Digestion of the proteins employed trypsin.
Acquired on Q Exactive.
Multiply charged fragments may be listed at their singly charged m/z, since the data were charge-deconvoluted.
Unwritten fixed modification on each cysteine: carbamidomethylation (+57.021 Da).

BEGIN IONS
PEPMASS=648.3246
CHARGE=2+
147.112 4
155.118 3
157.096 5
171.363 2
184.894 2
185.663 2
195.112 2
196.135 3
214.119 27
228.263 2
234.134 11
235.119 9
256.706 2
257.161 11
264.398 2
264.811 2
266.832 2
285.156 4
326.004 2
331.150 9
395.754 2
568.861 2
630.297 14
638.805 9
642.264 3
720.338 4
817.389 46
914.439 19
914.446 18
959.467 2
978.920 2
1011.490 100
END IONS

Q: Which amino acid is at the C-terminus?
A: Lysine (K)

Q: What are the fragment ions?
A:
- y1 +K, 147.112
- y7, 720.338
- y8 +P, 817.389
- y9 +P, 914.439
- y10 +P, 1011.490
- b2 +GV, 157.096
- b3 +G, 214.119
- b4 +A, 285.156
- a4, 257.161
- int. PP, 195.112

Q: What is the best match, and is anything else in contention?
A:
- GVGAPPPPGMNSSK (prob. 0.99)

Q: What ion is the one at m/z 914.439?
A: Peak at m/z 914.439, assigned y9: the last 9 residues (PPPGMNSSK), charge 1+.